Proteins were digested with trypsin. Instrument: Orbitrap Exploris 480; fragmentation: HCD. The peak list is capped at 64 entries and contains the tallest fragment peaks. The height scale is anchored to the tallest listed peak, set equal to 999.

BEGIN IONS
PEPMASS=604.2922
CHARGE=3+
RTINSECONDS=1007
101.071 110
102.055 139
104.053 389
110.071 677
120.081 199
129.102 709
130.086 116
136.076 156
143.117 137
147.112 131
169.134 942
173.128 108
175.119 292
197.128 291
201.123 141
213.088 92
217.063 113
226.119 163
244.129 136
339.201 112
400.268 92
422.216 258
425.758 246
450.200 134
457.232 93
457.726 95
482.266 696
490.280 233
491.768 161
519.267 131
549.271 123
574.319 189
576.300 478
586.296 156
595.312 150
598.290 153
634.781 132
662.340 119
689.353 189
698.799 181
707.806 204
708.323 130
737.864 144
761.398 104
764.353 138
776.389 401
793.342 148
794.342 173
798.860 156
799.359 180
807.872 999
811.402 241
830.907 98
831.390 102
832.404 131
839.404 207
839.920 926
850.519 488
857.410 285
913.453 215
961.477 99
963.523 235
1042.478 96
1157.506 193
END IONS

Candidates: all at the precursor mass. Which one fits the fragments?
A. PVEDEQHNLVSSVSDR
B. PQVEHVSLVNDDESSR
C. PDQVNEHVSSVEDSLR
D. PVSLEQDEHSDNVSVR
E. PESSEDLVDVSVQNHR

Choice D (PVSLEQDEHSDNVSVR). Matched b and y ions by option: 4 for A, 3 for B, 3 for C, 13 for D and 2 for E.

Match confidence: 99%
Fragment matches: immonium Q 101.071, immonium E 102.055, immonium H 110.071, a2 169.134, y1 175.119, b2 197.128, y8++ 457.232, y5 574.319, precursor-H2O+++ 598.290, y11-NH3++ 634.781, y6 689.353, y12-H2O++ 698.799, y12++ 707.806, y13++ 764.353, y7 776.389, y14-H2O++ 798.860, y14-NH3++ 799.359, y14++ 807.872, y15++ 857.410, y8 913.453, y9 1042.478, y10 1157.506